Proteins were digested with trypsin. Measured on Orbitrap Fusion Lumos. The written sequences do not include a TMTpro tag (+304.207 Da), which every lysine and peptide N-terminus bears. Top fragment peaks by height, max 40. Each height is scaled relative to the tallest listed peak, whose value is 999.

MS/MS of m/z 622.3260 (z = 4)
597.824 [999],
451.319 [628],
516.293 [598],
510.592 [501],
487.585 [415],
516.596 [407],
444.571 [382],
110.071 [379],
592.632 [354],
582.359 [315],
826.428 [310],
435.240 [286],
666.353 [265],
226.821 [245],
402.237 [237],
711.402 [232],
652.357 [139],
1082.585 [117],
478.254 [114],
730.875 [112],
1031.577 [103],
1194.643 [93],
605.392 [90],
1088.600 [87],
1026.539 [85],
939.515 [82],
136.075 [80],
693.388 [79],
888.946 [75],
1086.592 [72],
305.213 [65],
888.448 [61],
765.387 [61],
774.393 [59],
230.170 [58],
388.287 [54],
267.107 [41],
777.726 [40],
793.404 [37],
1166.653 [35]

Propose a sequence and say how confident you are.
RLNDVEYHESIDEMK
Conf.: very strong

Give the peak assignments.
451.32	y1
582.36	y2
711.40	y3
826.43	y4
939.52	y5
1026.54	y6
402.24	b4++
1031.58	b6
516.29	b6++
1194.64	b7
597.82	b7++
666.35	b8++
444.57	b8+++
730.88	b9++
487.59	b9+++
774.39	b10++
516.60	b10+++
888.45	b12++
592.63	b12+++
693.39	y3-H2O
765.39	b10-H2O++
1166.65	a7
267.11	internal HE
110.07	imm. H
136.08	imm. Y
305.21	whole tag
888.95	b12++ M+1

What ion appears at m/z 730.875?
At m/z 730.875 the ion is b9++, which denotes the first 9 residues (RLNDVEYHE), charge 2+.

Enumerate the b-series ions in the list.
b4, b6, b7, b8, b9, b10 and b12.

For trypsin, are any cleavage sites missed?
1 altogether: after R1.